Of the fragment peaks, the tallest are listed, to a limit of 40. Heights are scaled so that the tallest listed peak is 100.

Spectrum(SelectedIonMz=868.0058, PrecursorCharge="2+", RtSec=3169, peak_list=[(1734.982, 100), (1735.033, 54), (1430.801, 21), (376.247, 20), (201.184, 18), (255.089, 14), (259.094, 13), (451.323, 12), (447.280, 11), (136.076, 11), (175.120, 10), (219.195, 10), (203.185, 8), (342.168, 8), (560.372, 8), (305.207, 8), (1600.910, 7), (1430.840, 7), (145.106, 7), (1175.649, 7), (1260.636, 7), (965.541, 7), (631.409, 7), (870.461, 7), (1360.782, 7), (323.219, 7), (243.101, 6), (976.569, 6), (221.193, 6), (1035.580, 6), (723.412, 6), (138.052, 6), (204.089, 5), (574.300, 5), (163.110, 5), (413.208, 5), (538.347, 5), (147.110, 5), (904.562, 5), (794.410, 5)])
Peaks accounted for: 175.12 y1, 376.25 b1, 447.28 b2, 560.37 b3, 631.41 b4, 1035.58 b8, 1175.65 y11
Peptide candidates:
#1 [iTRAQ8plex]-AALAEAGFLIGLER, probable
PTMs: an iTRAQ 8-plex tag on the N-terminus; Elemental formula: C72[13C]7H131N20[15N]O22; Monoisotopic mass: 1733.9983 Da; Precursor mass error: -0.7 ppm; Explained intensity: 15%; Bonds covered: 6 of 13; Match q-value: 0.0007

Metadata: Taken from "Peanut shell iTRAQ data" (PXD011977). The sample originates from Arachis hypogaea. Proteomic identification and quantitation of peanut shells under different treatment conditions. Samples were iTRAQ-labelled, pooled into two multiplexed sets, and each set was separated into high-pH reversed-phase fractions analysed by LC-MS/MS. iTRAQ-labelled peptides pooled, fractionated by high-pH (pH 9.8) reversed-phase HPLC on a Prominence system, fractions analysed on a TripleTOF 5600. Conditions of this sample: run type: fraction series; material: shell; extract: high-pH reversed-phase peptide fraction; itraq channels: mixed treatment conditions. Digestion: trypsin. Tandem mass spectra were obtained on TripleTOF 5600.